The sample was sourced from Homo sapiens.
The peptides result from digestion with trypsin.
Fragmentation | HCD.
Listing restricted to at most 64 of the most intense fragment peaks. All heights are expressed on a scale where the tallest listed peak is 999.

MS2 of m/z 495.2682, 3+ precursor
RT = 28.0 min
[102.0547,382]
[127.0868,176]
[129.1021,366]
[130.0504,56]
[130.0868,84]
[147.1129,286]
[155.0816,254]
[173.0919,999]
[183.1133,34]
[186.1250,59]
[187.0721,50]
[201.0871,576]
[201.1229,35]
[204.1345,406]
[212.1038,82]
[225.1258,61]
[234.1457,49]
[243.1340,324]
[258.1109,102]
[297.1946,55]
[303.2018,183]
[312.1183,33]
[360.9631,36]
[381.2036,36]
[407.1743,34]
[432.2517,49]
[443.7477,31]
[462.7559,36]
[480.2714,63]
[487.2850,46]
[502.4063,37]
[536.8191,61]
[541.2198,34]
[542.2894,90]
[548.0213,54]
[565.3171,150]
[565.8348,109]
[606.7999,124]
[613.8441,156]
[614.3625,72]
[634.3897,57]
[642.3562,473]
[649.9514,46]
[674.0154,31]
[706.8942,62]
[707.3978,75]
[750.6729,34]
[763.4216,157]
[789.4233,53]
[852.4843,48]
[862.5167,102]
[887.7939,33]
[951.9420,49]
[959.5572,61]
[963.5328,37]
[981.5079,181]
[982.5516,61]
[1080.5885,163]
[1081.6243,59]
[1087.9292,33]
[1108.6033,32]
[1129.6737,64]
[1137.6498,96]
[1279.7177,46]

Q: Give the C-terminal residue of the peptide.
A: Residue: lysine (K).

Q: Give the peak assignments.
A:
173.0919 a2
201.0871 b2
642.3562 y13++
204.1345 y2
102.0547 immonium E
129.1021 y1-H2O
147.1129 y1
155.0816 GP internal
303.2018 y3
127.0868 GP-CO internal
613.8441 y12++
565.3171 y11++
258.1109 b3
130.0868 y1-NH3
212.1038 GPG internal
480.2714 y9++
536.8191 y10++
186.1250 y2-H2O
187.0721 EG internal
432.2517 y4

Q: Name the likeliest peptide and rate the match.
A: AEGPGLNRTGVEVGK
Probability: 0.99

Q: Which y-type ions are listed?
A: y1, y2, y3, y4, y9, y10, y11, y12 and y13.